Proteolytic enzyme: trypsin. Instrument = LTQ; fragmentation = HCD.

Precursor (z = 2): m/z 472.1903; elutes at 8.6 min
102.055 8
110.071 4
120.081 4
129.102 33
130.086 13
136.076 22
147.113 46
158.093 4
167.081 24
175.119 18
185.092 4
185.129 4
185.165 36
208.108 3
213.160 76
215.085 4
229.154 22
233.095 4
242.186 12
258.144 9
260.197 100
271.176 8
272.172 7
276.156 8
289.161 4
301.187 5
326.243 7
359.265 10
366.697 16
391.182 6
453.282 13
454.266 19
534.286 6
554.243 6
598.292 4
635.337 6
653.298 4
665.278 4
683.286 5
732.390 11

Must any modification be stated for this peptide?
None to report.

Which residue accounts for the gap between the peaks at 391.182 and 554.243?
A residue mass of 163.063, that of tyrosine (Y), matches the observed gap of 163.061.

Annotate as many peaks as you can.
147.113 y1, 276.156 y2, 391.182 y3, 554.243 y4, 683.286 y5, 129.102 y1-18, 130.086 y1-17, 258.144 y2-18, 665.278 y5-18, 102.055 a1, 233.095 a2, 136.076 immonium Y

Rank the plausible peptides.
EMEYDEK [99%]

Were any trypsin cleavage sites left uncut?
No, none.

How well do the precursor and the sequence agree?
+2.1 ppm, based on a calculated m/z of 472.1893.